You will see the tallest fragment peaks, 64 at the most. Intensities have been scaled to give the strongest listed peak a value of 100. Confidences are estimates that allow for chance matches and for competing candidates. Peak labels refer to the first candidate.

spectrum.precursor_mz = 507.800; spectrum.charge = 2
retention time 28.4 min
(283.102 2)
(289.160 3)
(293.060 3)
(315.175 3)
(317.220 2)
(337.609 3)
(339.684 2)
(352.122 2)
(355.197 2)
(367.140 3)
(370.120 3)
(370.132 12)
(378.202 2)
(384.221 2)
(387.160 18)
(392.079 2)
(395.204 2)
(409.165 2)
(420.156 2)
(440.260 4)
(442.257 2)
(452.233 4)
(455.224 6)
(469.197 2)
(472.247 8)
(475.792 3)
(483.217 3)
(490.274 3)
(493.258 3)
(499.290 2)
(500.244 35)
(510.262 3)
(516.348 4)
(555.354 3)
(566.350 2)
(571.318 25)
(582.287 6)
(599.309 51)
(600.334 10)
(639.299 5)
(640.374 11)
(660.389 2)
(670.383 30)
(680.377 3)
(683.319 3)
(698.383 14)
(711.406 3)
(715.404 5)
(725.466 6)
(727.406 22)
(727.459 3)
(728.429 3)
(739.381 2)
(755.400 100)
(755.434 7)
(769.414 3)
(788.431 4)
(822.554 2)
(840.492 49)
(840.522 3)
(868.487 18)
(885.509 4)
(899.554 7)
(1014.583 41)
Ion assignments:
y3 +GIK: 317.220
y8: 899.554
b3 +DRD: 387.160
b4 +I: 500.244
b5 +V: 599.309
b6 +V: 698.383
b7 +G: 755.400
b7++: 378.202
b8 +I: 868.487
y7-H2O: 725.466
b3-NH3: 370.132
b4-NH3: 483.217
b5-NH3: 582.287
b6-H2O: 680.377
a4: 472.247
a5: 571.318
a6: 670.383
a7: 727.406
a8: 840.492
p-NH3++: 499.290
p: 1014.583
Best hit: DRDIVVGIK
ID confidence: 99%
Modified residues: none
Monoisotopic mass: 1013.5869 Da
Explained intensity: 76%
Backbone bonds with an ion: 7 of 8
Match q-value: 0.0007
Protein: Fructose-bisphosphate aldolase (aldocb, A0A8C9YZX1)
Protein positions: 133-141
Order taken from the database: R2-D3

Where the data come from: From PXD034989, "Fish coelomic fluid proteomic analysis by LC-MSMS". Proteins were proteolysed with trypsin. These spectra were measured on timsTOF Pro.